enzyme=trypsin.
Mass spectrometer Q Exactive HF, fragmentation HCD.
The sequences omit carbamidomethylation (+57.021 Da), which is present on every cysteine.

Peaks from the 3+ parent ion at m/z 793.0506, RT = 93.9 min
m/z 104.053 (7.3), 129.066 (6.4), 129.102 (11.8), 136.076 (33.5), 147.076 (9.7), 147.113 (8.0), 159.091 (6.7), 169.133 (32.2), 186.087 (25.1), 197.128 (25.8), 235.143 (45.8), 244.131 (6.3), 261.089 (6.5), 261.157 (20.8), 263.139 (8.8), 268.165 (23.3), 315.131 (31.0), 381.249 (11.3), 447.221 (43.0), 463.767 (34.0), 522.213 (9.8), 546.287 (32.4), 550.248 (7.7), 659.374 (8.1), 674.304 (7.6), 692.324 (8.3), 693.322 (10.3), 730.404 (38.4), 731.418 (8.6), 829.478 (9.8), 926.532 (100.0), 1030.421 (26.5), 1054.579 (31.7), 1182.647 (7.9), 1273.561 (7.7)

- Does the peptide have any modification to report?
  None to report.

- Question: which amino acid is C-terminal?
  Lysine (K).

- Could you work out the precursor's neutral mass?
  The value is 2376.130 Da, the product of (m/z − 1.00728) and 3.

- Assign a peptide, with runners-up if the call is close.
  VYTDAAAMEQDGAGAPVAIVGENK
Est. probability: 0.99

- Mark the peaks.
  104.053  Imm-M
129.066  int. GA
129.102  y1-H2O
136.076  Imm-Y
147.113  y1
169.133  int. PV-CO
186.087  int. GAG
197.128  int. PV
235.143  a2
244.131  y2-NH3
261.089  int. ME
261.157  y2
263.139  b2
268.165  int. APV
381.249  int. PVAI
447.221  y4
463.767  y9++
546.287  y5
550.248  b5
659.374  y6
674.304  b7-H2O
692.324  b7
730.404  y7
829.478  y8
926.532  y9
1054.579  y11
1182.647  y13

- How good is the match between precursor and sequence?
  The computed m/z is 793.0495; the error is therefore +1.4 ppm.

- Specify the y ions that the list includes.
  y1, y2, y4, y5, y6, y7, y8, y9, y11 and y13.